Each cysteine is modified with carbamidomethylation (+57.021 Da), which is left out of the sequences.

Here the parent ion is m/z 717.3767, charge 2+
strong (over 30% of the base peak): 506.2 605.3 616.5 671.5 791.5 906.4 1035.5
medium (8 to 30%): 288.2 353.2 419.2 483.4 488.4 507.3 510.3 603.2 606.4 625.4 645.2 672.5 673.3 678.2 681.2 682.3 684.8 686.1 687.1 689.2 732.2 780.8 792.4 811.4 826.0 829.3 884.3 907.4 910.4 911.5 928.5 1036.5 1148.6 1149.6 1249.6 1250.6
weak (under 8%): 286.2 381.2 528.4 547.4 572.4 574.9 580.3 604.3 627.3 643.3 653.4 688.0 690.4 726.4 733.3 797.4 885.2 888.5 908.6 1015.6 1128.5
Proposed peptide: LATLEDWVSMLR
Probability correct: 0.99
Precursor error: +0.3 ppm
Share of listed intensity explained: 67%
Protein match: Putative calcium channel protein (TCDM_04066, V5BM96)
Peaks accounted for: 506.2 -> y4; 906.4 -> y7; 1035.5 -> y8; 605.3 -> y5; 616.5 -> y10-H2O(2+); 791.5 -> y6; 625.4 -> y10(2+) or b6-H2O; 1036.5 -> y8+i; 907.4 -> y7+i; 1148.6 -> y9; 507.3 -> y4+i; 910.4 -> b8-H2O; 419.2 -> y3; 928.5 -> b8; 911.5 -> b8-H2O+i; 510.3 -> b5-H2O; 829.3 -> b7; 1249.6 -> y10; 1250.6 -> y10+i; 811.4 -> b7-H2O; 288.2 -> y2; 1149.6 -> y9+i; 606.4 -> y5+i; 792.4 -> y6+i; 286.2 -> b3; 643.3 -> b6; 574.9 -> y9(2+); 381.2 -> b4-H2O; 1015.6 -> b9; 888.5 -> y7-H2O; 528.4 -> b5; 1128.5 -> b10-H2O

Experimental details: The sample under study is from Trypanosoma cruzi Dm28c. Sample details: strain: Dm28c; genotype: wild type. The protein sample was treated with trypsin for digestion. Data acquired on LTQ Orbitrap XL ETD. Fragment m/z values are accurate only to about 0.5.